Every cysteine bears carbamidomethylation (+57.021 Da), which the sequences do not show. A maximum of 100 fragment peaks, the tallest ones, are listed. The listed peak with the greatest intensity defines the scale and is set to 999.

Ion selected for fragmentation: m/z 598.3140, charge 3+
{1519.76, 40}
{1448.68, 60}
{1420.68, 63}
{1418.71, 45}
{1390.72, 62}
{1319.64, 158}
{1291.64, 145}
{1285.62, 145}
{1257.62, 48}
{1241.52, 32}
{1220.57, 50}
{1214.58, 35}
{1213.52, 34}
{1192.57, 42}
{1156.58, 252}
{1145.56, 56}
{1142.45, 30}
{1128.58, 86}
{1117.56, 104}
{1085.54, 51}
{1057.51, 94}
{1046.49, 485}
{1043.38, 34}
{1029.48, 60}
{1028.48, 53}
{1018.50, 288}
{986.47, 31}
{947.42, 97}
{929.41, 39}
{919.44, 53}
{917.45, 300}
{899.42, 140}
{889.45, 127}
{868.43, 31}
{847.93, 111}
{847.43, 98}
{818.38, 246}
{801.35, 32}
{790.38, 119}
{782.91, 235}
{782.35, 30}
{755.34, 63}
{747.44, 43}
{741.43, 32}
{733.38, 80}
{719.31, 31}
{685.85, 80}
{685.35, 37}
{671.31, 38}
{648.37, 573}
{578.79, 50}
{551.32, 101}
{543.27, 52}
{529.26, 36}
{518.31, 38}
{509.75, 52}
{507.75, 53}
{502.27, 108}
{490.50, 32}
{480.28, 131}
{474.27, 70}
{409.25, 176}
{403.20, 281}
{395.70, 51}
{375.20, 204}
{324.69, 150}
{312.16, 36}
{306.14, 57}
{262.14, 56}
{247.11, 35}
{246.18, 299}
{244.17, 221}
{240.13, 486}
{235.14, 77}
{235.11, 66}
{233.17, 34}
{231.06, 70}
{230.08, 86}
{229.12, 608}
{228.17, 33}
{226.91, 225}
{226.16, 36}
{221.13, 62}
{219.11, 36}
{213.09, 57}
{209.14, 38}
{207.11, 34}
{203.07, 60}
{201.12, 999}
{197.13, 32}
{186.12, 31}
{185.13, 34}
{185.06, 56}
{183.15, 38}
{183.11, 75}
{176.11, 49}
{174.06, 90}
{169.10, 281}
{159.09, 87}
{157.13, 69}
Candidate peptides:
#1 VEVNDRQ(deam)GFVPAAYVK [low]
#2 VEVN(deam)DRQGFVPAAYVK [very low]
The peaks do not settle the modification site.
What each peak is for the first candidate: 201.12 a2, 228.17 y2-H2O, 229.12 b2, 240.13 internal PAA, 246.18 y2, 306.14 internal AAY, 324.69 y6 2+, 403.20 internal PAAY, 409.25 y3, 480.28 y4, 502.27 internal PAAYV, 551.32 y5, 648.37 y6, 733.38 y13 2+, 747.44 y7, 782.91 y14 2+, 847.43 y15 2+, 847.93 y15 2+ isotope, 899.42 b8, 1018.50 a9, 1028.48 b9-H2O, 1029.48 b9-H2O isotope, 1046.49 b9, 1117.56 a10, 1145.56 b10

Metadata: The protease here was trypsin. Instrument used: Orbitrap Exploris 480. Fragmentation used: HCD.